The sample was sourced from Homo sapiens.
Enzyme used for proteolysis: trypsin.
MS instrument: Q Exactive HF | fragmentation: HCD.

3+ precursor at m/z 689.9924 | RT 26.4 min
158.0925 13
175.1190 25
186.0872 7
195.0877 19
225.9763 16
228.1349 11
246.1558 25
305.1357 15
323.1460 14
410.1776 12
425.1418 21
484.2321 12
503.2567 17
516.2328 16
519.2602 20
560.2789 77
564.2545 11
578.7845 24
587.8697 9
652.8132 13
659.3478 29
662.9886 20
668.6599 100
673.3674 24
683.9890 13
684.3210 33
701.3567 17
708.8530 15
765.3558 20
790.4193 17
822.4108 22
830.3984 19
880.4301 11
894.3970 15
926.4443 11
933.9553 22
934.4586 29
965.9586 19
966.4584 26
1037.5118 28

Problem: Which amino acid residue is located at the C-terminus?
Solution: That is arginine (R).

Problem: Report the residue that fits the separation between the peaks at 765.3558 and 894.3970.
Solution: Gap of 129.0412 observed, consistent with residue mass 129.0426 for glutamate (E).

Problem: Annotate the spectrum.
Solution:
175.1190 → y_1
765.3558 → y_6
894.3970 → y_7
516.2328 → y_8²⁺
822.4108 → y_13²⁺
965.9586 → y_16²⁺
195.0877 → b_2
425.1418 → b_4
1037.5118 → b_9
519.2602 → b_9²⁺
708.8530 → b_12²⁺
158.0925 → y_1-NH3
701.3567 → y_6-CH4SO
830.3984 → y_7-CH4SO
484.2321 → y_8-CH4SO²⁺
790.4193 → y_13-CH4SO²⁺
933.9553 → y_16-CH4SO²⁺
578.7845 → b_10-H2O²⁺
668.6599 → p-CH4SO³⁺
683.9890 → p-H2O³⁺
684.3210 → p-NH3³⁺
934.4586 → y_16-CH4SO²⁺ isotope
966.4584 → y_16²⁺ isotope

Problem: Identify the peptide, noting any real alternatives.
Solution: HGDDLRNTKHEISEM(ox)NR
Certainty: 99%

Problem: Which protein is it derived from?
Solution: Keratin, type II cytoskeletal 5 (KRT5, P13647), residues 375 to 391.

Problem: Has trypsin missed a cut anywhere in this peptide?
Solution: 2, namely after R6 and K9.

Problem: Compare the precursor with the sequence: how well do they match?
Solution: From the calculated m/z, 689.9923, an error of +0.1 ppm follows.